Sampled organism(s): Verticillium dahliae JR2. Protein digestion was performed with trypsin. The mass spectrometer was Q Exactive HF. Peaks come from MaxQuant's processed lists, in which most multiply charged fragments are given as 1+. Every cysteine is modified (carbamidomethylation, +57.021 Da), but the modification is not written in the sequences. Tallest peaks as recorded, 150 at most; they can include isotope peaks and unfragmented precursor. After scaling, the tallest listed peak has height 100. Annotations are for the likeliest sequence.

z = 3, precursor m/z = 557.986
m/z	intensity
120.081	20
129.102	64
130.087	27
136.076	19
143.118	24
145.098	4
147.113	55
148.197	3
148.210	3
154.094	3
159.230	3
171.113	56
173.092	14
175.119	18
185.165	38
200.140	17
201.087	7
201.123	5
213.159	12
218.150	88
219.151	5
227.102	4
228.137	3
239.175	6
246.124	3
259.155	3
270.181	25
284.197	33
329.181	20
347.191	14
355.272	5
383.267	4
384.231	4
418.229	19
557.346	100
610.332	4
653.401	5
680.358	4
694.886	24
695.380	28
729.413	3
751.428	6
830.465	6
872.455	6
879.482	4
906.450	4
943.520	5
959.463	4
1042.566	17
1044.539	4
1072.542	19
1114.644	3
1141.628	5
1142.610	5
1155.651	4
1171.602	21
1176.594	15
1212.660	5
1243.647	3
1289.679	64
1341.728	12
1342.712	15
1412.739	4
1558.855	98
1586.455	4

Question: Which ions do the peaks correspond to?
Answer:
147.113 → y1
218.150 → y2
347.191 → y3
418.229 → y4
259.155 → y5++
680.358 → y6
906.450 → y8
1176.594 → y10
1289.679 → y11
694.886 → y12++
751.428 → y13++
1558.855 → y14
171.113 → b2
284.197 → b3
383.267 → b4
1155.651 → b10
129.102 → y1-H2O
130.087 → y1-NH3
200.140 → y2-H2O
201.123 → y2-NH3
329.181 → y3-H2O
1044.539 → y9-H2O
143.118 → a2
355.272 → a4
173.092 → int(AE-CO)
185.165 → int(LV-CO)
201.087 → int(AE)
213.159 → int(LV)
227.102 → int(PE)
270.181 → int(GLV)
136.076 → imm(Y)
219.151 → y2 M+1

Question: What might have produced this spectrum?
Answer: {"IGLVLNRPEYVAEAK": 0.99}